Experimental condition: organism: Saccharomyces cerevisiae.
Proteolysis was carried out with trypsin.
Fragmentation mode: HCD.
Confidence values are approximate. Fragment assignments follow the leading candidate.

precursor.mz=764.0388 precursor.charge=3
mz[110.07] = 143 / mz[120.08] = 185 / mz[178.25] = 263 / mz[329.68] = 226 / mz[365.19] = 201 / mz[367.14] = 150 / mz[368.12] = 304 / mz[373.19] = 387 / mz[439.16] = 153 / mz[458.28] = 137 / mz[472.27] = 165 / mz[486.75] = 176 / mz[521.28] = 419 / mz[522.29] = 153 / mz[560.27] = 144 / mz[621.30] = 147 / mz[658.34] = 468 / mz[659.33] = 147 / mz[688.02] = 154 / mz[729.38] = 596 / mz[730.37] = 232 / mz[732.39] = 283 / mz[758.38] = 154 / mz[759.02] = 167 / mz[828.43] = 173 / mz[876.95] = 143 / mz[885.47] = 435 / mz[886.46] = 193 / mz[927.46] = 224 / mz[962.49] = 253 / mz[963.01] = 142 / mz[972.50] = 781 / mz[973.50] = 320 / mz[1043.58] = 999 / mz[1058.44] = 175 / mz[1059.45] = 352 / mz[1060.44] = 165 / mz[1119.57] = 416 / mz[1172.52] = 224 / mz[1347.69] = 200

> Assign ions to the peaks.
110.07 [imm(H)] | 120.08 [imm(F)] | 329.68 [y6^2] | 365.19 [y7^2] | 367.14 [b3] | 486.75 [y10^2] | 521.28 [y5] | 658.34 [y6] | 729.38 [y7] | 885.47 [y9] | 962.49 [y18^2] | 972.50 [y10] | 1119.57 [y11] | 1347.69 [y13]

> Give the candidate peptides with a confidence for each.
DNHATYQLDLFSGVAHGFAAR (prob. 0.99)